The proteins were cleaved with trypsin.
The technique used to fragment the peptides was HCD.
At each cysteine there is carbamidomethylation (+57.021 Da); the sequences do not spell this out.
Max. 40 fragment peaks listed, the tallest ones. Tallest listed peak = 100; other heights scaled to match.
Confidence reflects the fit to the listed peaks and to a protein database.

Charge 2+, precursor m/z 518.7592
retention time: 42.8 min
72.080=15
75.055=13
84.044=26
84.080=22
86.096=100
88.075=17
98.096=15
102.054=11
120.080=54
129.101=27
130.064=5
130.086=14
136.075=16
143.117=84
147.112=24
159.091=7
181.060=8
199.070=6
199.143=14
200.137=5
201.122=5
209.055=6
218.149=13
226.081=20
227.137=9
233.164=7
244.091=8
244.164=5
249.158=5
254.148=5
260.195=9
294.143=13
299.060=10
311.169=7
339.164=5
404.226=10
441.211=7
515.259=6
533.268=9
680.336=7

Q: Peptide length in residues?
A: Residues: 8.

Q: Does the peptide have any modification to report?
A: Nope.

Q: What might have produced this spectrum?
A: ENLFEWAK
Est. probability: 99%

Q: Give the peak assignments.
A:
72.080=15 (?)
75.055=13 (?)
84.044=26 (E-H2O immonium)
84.080=22 (K-NH3 immonium)
86.096=100 (L/I immonium)
88.075=17 (?)
98.096=15 (?)
102.054=11 (a(1))
120.080=54 (F immonium)
129.101=27 (y(1)-H2O)
130.064=5 (?)
130.086=14 (y(1)-NH3)
136.075=16 (?)
143.117=84 (?)
147.112=24 (y(1))
159.091=7 (W immonium)
181.060=8 (?)
199.070=6 (?)
199.143=14 (?)
200.137=5 (y(2)-H2O)
201.122=5 (y(2)-NH3)
209.055=6 (?)
218.149=13 (y(2))
226.081=20 (b(2)-H2O)
227.137=9 (?)
233.164=7 (?)
244.091=8 (b(2))
244.164=5 (?)
249.158=5 (?)
254.148=5 (?)
260.195=9 (?)
294.143=13 (?)
299.060=10 (?)
311.169=7 (?)
339.164=5 (b(3)-H2O)
404.226=10 (y(3))
441.211=7 (?)
515.259=6 (y(4)-H2O)
533.268=9 (y(4))
680.336=7 (y(5))

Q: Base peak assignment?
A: m/z: 86.096 | Ion: L/I immonium | Description: the immonium ion of leucine or isoleucine